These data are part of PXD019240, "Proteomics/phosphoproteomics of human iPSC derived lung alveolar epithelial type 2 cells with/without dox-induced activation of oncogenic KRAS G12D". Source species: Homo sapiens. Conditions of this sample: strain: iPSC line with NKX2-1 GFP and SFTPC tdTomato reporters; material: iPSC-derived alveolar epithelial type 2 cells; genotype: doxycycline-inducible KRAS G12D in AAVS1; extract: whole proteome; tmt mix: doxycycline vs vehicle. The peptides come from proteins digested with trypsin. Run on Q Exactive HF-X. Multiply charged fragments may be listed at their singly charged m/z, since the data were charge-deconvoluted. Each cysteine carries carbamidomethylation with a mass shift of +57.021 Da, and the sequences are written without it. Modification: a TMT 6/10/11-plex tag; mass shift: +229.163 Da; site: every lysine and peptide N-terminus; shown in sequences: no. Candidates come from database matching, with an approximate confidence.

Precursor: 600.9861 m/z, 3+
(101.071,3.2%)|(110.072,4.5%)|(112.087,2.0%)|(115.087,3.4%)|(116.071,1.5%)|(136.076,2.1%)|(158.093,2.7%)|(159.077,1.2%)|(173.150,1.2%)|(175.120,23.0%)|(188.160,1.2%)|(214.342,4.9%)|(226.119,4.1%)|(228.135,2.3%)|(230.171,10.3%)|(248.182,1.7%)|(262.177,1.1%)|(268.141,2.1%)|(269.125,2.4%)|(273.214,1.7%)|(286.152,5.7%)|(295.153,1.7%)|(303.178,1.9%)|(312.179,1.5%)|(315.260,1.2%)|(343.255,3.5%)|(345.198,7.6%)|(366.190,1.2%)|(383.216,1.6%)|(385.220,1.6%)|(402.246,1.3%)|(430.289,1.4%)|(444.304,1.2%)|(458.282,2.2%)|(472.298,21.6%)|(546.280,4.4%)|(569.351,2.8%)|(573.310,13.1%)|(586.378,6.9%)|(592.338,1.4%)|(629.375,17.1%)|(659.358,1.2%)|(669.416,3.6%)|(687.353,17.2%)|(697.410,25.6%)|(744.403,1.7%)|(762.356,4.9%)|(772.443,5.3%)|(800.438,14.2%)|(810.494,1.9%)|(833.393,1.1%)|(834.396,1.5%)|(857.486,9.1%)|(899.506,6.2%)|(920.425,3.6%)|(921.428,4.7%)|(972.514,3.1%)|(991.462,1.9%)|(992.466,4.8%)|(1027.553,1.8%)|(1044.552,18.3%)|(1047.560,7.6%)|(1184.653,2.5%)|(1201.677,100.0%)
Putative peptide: LEPQIASASEYAHR
Match confidence: 99%
PTMs: only the fixed ones; Calculated mass: 1799.9369 Da; Bond coverage: 12 of 13; Observed mass: 1799.936 Da; Residues the ladder does not order: S9-E10
Assigned peaks:
| m/z | ion |
|---|---|
| 101.07 | immonium Q |
| 110.07 | immonium H |
| 112.09 | immonium R-NH3 |
| 136.08 | immonium Y |
| 158.09 | y1-NH3 |
| 175.12 | y1 |
| 230.17 | intact tag |
| 295.15 | y2-NH3 |
| 312.18 | y2 |
| 315.26 | a1 |
| 343.26 | b1 |
| 366.19 | y3-NH3 |
| 383.22 | y3 |
| 444.30 | a2 |
| 472.30 | b2 |
| 546.28 | y4 |
| 569.35 | b3 |
| 669.42 | a4 |
| 697.41 | b4 |
| 762.36 | y6 |
| 810.49 | b5 |
| 833.39 | y7 |
| 920.43 | y8 |
| 991.46 | y9 |